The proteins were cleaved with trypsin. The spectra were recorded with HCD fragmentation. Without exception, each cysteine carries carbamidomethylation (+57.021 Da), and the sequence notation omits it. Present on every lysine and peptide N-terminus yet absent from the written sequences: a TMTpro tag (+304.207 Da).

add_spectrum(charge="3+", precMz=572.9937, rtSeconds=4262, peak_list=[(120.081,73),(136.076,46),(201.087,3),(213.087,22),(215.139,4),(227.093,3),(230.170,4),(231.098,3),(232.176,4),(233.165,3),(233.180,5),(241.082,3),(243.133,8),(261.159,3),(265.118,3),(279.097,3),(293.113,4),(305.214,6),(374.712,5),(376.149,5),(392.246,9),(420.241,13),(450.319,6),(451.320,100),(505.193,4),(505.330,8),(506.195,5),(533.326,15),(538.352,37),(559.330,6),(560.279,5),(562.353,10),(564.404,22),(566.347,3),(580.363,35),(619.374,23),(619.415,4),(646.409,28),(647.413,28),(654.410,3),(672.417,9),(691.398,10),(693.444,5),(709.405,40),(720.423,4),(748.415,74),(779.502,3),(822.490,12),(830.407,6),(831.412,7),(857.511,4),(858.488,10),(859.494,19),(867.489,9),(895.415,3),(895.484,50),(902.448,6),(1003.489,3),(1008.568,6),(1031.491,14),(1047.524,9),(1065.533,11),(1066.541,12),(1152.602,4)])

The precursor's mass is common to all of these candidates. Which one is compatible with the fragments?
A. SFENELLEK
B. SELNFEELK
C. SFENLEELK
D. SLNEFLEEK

Option D: SLNEFLEEK.

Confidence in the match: 99%
Peak identities:
- 451.320: y1+
- 580.363: y2+
- 709.405: y3+
- 822.490: y4+
- 392.246: b1+
- 505.330: b2+
- 619.374: b3+
- 748.415: b4+
- 895.484: b5+
- 1008.568: b6+
- 562.353: y2-H2O+
- 691.398: y3-H2O+
- 720.423: a4+
- 867.489: a5+
- 215.139: int. LE-CO
- 233.165: int. FL-CO
- 243.133: int. LE
- 261.159: int. FL
- 120.081: imm F
- 305.214: tag ion